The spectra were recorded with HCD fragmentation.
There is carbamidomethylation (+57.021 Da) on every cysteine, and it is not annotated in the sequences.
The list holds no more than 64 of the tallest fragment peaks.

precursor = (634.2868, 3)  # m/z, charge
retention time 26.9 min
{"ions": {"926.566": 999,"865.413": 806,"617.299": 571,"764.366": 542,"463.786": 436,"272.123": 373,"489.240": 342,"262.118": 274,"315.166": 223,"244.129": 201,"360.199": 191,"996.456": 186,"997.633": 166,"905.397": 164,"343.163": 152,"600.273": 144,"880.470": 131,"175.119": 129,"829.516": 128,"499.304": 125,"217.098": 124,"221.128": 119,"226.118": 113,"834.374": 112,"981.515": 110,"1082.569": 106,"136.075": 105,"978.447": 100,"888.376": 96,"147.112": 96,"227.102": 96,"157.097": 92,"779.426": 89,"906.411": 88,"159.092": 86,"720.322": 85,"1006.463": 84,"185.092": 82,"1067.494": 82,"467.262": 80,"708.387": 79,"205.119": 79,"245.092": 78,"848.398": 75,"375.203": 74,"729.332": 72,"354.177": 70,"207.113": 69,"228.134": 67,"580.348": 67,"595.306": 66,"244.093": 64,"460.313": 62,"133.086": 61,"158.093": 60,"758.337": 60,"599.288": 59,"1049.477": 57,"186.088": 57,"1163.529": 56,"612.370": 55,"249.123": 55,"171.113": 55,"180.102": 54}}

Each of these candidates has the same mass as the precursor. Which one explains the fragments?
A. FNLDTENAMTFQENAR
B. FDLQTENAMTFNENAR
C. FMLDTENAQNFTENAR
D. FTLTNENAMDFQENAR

It's A: FNLDTENAMTFQENAR.

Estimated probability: 0.99
Peaks accounted for:
m/z 865.413: y7
m/z 617.299: y5
m/z 764.366: y6
m/z 489.240: y4
m/z 262.118: b2
m/z 360.199: y3
m/z 996.456: y8
m/z 905.397: b8
m/z 343.163: int NLD
m/z 600.273: y5-NH3
m/z 175.119: y1
m/z 221.128: int TF-CO
m/z 978.447: y8-H2O
m/z 888.376: b8-NH3
m/z 720.322: b6
m/z 1067.494: y9
m/z 245.092: b2-NH3
m/z 848.398: y7-NH3
m/z 375.203: b3
m/z 228.134: int NL
m/z 244.093: int EN
m/z 158.093: y1-NH3
m/z 599.288: y5-H2O
m/z 1049.477: y9-H2O
m/z 186.088: int NA
m/z 1163.529: y10-H2O
m/z 249.123: int TF